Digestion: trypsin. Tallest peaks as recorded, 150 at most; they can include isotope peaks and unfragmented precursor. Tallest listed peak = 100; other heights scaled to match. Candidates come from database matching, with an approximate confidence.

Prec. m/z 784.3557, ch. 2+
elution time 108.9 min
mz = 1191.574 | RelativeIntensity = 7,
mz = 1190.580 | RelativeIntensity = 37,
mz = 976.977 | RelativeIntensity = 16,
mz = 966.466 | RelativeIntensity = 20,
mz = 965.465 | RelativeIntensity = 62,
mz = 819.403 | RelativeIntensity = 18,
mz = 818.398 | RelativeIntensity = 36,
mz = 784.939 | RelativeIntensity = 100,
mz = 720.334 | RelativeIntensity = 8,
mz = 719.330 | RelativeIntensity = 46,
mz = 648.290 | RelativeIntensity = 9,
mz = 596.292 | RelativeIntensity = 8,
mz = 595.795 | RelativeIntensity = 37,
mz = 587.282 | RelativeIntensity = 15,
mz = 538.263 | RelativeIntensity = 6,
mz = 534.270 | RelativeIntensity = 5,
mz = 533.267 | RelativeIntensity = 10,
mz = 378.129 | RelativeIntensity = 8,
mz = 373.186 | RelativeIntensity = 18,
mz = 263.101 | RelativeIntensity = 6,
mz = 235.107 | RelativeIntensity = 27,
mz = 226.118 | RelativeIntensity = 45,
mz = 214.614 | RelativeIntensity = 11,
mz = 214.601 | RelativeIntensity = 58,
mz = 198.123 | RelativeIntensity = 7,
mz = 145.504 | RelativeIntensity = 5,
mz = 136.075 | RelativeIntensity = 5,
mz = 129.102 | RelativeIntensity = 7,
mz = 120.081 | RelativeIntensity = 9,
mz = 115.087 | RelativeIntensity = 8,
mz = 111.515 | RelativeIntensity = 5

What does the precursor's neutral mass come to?
1566.697 Da, found by subtracting 1.00728 from the m/z and multiplying the difference by 2.

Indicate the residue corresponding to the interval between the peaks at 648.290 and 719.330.
Taking the difference yields 71.040, in agreement with alanine (A), residue mass 71.037.

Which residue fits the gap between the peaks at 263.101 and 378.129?
The two peaks differ by 115.028; this matches aspartate (D), residue mass 115.027.

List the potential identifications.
{"DFDPQFVADETAGR": 0.99}

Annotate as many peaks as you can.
{"533.267": "y5", "648.290": "y6", "719.330": "y7", "818.398": "y8", "965.465": "y9", "1190.580": "y11", "595.795": "y11^2", "263.101": "b2", "378.129": "b3", "538.263": "y10-H2O^2", "587.282": "y11-NH3^2", "235.107": "a2", "198.123": "int. PQ-CO", "226.118": "int. PQ", "373.186": "int. PQF", "120.081": "Imm-F", "534.270": "y5 M+1", "596.292": "y11^2 M+1", "720.334": "y7 M+1", "819.403": "y8 M+1", "966.466": "y9 M+1", "1191.574": "y11 M+1"}

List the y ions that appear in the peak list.
y5, y6, y7, y8, y9 and y11.

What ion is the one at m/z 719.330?
Ion y7 is the peak at m/z 719.330: the last 7 residues (ADETAGR), charge 1+.